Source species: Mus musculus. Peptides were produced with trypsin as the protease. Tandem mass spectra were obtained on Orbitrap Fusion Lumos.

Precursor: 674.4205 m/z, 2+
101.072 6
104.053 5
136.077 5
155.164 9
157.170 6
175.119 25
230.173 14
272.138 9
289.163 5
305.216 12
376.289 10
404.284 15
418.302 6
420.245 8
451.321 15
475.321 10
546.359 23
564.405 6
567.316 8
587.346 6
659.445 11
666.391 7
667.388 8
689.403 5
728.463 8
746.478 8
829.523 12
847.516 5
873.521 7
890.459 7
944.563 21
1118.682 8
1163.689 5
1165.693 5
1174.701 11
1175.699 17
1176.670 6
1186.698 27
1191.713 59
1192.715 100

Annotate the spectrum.
175.12 y1 +R
289.16 y2 +N
689.40 y6
873.52 y8 +AI
944.56 y9 +A
404.28 b1 +(+304.21)-V
475.32 b2 +A
546.36 b3 +A
659.45 b4 +I
746.48 b5 +S
847.52 b6 +T
272.14 y2-NH3
728.46 b5-H2O
829.52 b6-H2O
376.29 a1
305.22 whole tag

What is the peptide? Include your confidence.
(+304.21)-VAAISTIVNR
ID confidence: 99%
Next best: none found

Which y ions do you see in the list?
y1, y2, y6, y8 and y9.

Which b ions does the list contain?
b1, b2, b3, b4, b5 and b6.

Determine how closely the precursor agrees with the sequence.
Calculated m/z: 674.4176; error: +4.3 ppm.

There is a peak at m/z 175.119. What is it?
m/z 175.119 = y1; the last residue (R), charge 1+.